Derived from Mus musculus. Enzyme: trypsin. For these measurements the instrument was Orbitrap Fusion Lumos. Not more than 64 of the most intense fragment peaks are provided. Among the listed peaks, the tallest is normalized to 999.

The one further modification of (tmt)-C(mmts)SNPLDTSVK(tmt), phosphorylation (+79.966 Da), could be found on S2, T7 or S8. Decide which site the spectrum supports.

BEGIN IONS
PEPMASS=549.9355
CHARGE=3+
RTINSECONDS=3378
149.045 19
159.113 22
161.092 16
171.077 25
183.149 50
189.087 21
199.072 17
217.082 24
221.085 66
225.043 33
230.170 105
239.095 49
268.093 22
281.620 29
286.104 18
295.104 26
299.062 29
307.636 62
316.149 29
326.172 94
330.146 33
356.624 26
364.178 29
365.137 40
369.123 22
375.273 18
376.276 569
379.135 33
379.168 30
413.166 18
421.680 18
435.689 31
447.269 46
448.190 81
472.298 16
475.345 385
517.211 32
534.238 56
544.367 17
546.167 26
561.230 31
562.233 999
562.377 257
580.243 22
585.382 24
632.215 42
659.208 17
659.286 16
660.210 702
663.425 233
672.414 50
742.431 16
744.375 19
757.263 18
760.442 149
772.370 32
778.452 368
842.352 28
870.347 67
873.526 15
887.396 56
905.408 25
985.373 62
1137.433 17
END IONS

The modification must be on S2, not on T7, to fit b3 at 660.210, y4 at 663.425 and y5 at 778.452. Ion(s) y3 at 562.377, b3 at 660.210 and y5 at 778.452: match for S2, no match for S8. The answer is S2, corresponding to (tmt)-C(mmts)S(ph)NPLDTSVK(tmt).

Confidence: 99%
Identified fragments:
mz,ion
562.23,b3-H3PO4
660.21,b3
376.28,y1
475.35,y2
778.45,y5
562.38,y3
663.43,y4
760.44,y5-H2O
230.17,intact tag
326.17,int PLD
448.19,b2-H3PO4
870.35,b5
985.37,b6
887.40,b6-H3PO4
632.22,a3
772.37,b5-H3PO4
379.17,b1
842.35,a5
546.17,b2
171.08,int TS-H2O
217.08,int DT
189.09,int TS
757.26,b4
199.07,int DT-H2O
544.37,y3-H2O
161.09,int TS-CO
659.29,b4-H3PO4
873.53,y6-H2O